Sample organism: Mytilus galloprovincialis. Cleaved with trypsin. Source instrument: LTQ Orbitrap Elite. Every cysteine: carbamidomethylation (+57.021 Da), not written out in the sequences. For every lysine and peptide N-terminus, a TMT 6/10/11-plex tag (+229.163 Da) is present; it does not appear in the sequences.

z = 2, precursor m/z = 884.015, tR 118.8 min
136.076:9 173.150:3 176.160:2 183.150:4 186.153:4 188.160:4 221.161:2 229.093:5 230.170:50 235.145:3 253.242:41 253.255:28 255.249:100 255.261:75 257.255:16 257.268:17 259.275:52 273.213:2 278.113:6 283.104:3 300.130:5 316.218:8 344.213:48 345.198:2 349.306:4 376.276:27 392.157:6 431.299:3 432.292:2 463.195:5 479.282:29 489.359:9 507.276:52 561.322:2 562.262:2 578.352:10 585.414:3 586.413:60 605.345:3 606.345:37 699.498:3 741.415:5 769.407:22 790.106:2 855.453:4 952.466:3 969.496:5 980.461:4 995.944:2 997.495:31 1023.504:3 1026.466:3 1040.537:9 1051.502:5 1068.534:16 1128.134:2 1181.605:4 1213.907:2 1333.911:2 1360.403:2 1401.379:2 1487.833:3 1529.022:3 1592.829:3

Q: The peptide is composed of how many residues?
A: It contains 11 residues.

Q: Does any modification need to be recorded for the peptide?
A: Negative.

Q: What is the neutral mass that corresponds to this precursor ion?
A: That works out to 1766.015 Da: (m/z − 1.00728) × 2.

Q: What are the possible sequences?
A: NYVYNNAIPIK
How sure: confident, 99%
Next best: none found

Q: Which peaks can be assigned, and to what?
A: 136.076 Imm-Y | 229.093 internal NN | 230.170 intact tag | 278.113 internal YN | 300.130 internal NNA | 316.218 a1 | 344.213 b1 | 376.276 y1 | 392.157 internal YNN | 463.195 internal YNNA | 479.282 a2 | 489.359 y2 | 507.276 b2 | 578.352 a3 | 586.413 y3 | 606.345 b3 | 699.498 y4 | 741.415 a4 | 769.407 b4 | 969.496 a6 | 980.461 b6-NH3 | 997.495 b6 | 1040.537 a7 | 1051.502 b7-NH3 | 1068.534 b7 | 1181.605 b8

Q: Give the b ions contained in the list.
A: b1, b2, b3, b4, b6, b7 and b8.

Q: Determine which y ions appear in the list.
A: y1, y2, y3 and y4.

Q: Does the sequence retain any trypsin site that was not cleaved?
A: There are none.